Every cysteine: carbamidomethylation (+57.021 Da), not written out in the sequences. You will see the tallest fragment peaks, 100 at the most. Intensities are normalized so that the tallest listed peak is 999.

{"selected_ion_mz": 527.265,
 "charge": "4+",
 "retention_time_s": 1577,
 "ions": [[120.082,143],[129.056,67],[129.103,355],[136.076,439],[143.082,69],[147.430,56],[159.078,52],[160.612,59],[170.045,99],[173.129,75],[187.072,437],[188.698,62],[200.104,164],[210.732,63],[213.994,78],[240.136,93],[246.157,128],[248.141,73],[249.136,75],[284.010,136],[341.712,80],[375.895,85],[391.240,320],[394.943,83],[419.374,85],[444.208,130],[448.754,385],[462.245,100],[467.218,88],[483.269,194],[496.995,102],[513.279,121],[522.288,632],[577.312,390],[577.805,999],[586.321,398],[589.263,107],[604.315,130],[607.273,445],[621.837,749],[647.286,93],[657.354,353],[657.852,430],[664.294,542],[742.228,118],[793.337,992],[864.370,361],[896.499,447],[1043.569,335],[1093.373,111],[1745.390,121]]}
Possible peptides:
- KEEGYGEAAQFDGLKHQAK (99%)
Calculated mass: 2105.0178 Da | Cleavages seen: 10 of 18 | Taxon: Homo sapiens
Marked peaks: 483.269 = y4, 391.240 = y7++, 896.499 = y8, 448.754 = y8++, 1043.569 = y9, 522.288 = y9++, 586.321 = y10++, 621.837 = y11++, 657.354 = y12++, 444.208 = b4, 607.273 = b5, 664.294 = b6, 793.337 = b7, 864.370 = b8, 129.103 = y1-H2O, 513.279 = y9-H2O++, 577.312 = y10-H2O++, 577.805 = y10-NH3++, 240.136 = b2-H2O, 589.263 = b5-H2O, 143.082 = internal AA, 159.078 = internal EG-CO, 187.072 = internal EG, 200.104 = internal AQ, 120.082 = imm(F), 136.076 = imm(Y), 657.852 = y12++ M+1

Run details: Material from Homo sapiens was analysed. Proteolysis: trypsin. Fragmentation by HCD.